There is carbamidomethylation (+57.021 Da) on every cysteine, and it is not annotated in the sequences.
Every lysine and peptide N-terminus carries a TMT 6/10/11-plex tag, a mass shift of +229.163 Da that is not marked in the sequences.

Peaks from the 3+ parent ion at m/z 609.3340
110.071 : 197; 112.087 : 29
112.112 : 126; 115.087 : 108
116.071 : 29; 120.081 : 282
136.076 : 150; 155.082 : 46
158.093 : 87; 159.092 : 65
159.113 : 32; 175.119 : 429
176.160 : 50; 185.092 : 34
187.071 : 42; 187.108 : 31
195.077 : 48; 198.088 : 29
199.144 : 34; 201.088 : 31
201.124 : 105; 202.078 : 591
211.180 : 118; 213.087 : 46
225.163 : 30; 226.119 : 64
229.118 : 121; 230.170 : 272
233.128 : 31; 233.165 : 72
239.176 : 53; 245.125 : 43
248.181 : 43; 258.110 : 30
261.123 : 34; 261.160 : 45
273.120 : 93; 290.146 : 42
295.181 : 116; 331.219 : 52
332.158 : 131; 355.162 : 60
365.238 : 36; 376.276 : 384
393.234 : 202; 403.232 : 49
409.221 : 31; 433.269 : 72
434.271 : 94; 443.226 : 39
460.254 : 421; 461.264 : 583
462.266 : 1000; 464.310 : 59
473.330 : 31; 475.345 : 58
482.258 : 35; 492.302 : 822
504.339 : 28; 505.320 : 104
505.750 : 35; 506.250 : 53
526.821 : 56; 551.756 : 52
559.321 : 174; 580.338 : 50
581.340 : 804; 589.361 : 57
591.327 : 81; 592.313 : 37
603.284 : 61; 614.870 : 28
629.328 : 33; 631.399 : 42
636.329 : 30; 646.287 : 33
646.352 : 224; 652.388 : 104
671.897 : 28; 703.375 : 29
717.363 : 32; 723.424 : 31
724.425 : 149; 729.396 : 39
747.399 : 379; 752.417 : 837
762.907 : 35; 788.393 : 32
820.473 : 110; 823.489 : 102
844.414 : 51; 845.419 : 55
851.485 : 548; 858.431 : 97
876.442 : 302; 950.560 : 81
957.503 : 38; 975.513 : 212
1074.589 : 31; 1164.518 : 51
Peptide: YVPYVVETSVGLDR
Estimated probability: 0.99
Modifications: only the fixed ones | Molecular formula: C81[13C]4H133N18[15N]O25 | Monoisotopic mass: 1824.9825 Da | Mass error: -1.2 ppm
Fragment annotation: 112.087 -> imm(R-NH3), 136.076 -> imm(Y), 158.093 -> y1-NH3, 159.113 -> internal SV-CO, 175.119 -> y1, 187.108 -> internal SV, 199.144 -> internal VV, 201.124 -> internal VE-CO, 229.118 -> internal VE, 230.170 -> cleaved tag, 233.128 -> internal PY-CO, 261.123 -> internal PY, 273.120 -> y2-NH3, 290.146 -> y2, 365.238 -> a1, 393.234 -> b1, 403.232 -> y3, 443.226 -> y4-NH3, 460.254 -> y4, 464.310 -> a2, 492.302 -> b2, 559.321 -> y5, 589.361 -> b3, 629.328 -> y6-NH3, 646.352 -> y6, 724.425 -> a4, 729.396 -> y7-H2O, 747.399 -> y7, 752.417 -> b4, 823.489 -> a5, 851.485 -> b5, 858.431 -> y8-H2O, 876.442 -> y8, 950.560 -> b6, 957.503 -> y9-H2O, 975.513 -> y9, 1074.589 -> y10

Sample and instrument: Biological source: Chryseobacterium sp. P567. Sample details: strain: WX1; material: cells; time: 24 h; medium: doxycycline degradation medium. The proteins were cleaved with trypsin. MS/MS on Orbitrap Exploris 480, fragmentation by HCD.